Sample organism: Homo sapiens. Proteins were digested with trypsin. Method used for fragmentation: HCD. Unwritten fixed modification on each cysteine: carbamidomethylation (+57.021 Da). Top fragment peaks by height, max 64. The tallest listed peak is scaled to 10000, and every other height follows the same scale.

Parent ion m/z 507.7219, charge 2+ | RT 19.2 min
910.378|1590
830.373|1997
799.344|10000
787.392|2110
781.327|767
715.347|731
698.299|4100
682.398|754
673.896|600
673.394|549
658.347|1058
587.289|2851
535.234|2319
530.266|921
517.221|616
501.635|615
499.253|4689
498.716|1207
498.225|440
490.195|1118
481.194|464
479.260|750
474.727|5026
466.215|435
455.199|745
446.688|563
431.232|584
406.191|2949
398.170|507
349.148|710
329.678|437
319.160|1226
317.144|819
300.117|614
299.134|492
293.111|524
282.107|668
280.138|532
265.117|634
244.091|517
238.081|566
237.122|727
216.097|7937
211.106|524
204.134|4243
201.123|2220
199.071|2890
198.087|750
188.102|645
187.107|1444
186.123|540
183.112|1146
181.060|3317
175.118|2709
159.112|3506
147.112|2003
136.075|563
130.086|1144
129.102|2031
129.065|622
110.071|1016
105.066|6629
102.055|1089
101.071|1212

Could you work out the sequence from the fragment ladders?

From precursor m/z 507.7219 and charge 2+, the neutral mass comes to 1013.429 Da.

y series | from C-terminus | start H2O + H+ (19.018):
y1 147.112: +128.094 = K
y2 204.134: +57.022 = G
y3 319.160: +115.026 = D
y4 406.191: +87.031 = S
y5 535.234: +129.043 = E
y6 698.299: +163.065 = Y
y7 799.344: +101.045 = T
MH+ exceeds the last y ion by 215.09, corresponding to a gap that fits N + T, or Q + S (order open)

b fragments, read from the N-terminus, starting with one proton (1.007):
b2 216.097: +215.090 = a gap that fits N + T, or Q + S (order open)
b3 317.144: +101.047 = T

Putting the steps together: [gap 215.090]TYESDGK. This is not a full sequence.

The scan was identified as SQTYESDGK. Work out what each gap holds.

215.090 = SQ (calculated 215.091)
Its calculated mass is 1013.430 Da, and the precursor gives 1013.429.

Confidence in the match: confident
Ions assigned:
mz,ion
799.344,y_7
216.097,b_2
204.134,y_2
698.299,y_6
406.191,y_4
199.071,b_2-NH3
535.234,y_5
129.102,y_1-H2O
147.112,y_1
910.378,y_8-NH3
187.107,y_2-NH3
319.160,y_3
101.071,immonium Q
498.716,parent-H2O++
130.086,y_1-NH3
102.055,immonium E
317.144,b_3
781.327,y_7-H2O
198.087,b_2-H2O
455.199,y_8-H2O++
237.122,internal TY-CO
188.102,a_2
265.117,internal TY
517.221,y_5-H2O
300.117,b_3-NH3
136.075,immonium Y
186.123,y_2-H2O
293.111,internal YE
299.134,b_3-H2O
481.194,internal TYES